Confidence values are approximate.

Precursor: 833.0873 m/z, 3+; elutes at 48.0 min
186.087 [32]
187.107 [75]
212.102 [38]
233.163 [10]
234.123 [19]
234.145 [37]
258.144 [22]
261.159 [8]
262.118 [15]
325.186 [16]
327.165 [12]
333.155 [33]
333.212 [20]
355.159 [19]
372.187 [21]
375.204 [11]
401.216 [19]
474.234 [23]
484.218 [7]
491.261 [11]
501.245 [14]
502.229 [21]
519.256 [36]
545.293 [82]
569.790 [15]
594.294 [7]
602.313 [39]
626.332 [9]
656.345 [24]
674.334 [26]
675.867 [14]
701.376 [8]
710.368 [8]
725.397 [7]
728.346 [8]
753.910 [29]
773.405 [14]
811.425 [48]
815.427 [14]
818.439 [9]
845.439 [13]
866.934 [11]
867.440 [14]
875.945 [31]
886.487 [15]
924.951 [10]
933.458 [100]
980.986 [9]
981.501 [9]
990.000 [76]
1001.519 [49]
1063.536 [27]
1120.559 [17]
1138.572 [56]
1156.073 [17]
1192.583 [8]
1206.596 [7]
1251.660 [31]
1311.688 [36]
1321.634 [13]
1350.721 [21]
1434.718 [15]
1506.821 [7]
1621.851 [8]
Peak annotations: 234.145 y2 +SK; 333.212 y3 +V; 545.293 y5 +PD; 674.334 y6 +E; 773.405 y7 +V; 886.487 y8 +L; 1001.519 y9 +D; 1138.572 y10 +H; 569.790 y10(2+); 1251.660 y11 +I; 626.332 y11(2+); 1350.721 y12 +V; 675.867 y12(2+); 725.397 y13(2+) +V; 1506.821 y14 +G; 753.910 y14(2+); 1621.851 y15 +N(deam); 811.425 y15(2+); 875.945 y16(2+) +E; 933.458 y17(2+) +D; 990.000 y18(2+) +I; 1063.536 y19(2+) +F; 1120.559 y20(2+) +N; 1156.073 y21(2+) +A; 187.107 b2 +SV; 258.144 b3 +A; 372.187 b4 +N; 519.256 b5 +F; 866.934 y16-18(2+); 867.440 y16-17(2+); 924.951 y17-17(2+); 355.159 b4-17; 501.245 b5-18; 502.229 b5-17; 491.261 a5; 186.087 AN internal; 233.163 FI-28 internal; 234.123 NF-28 internal; 261.159 FI internal; 262.118 NF internal; 333.155 ANF internal; 375.204 NFI internal
Assignment: SVANFIDEN(deam)GVVIHDLVEPDVSK (confidence 99%)
Modified residues: deamidation on N9; Molecular formula: C110H173N27O39; Monoisotopic mass: 2496.2384 Da; Error: +0.7 ppm; Intensity explained: 77%; Cleavages seen: 19 of 22; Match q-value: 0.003; Observed mass: 2496.240 Da

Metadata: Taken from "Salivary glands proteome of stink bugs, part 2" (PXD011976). The sample was obtained from Nezara viridula. Experimental condition: material: salivary glands; sex and stage: mature female; extract: soluble protein extract, trypsin digest. Proteins were subjected to digestion with trypsin. Measured on Q Exactive Plus.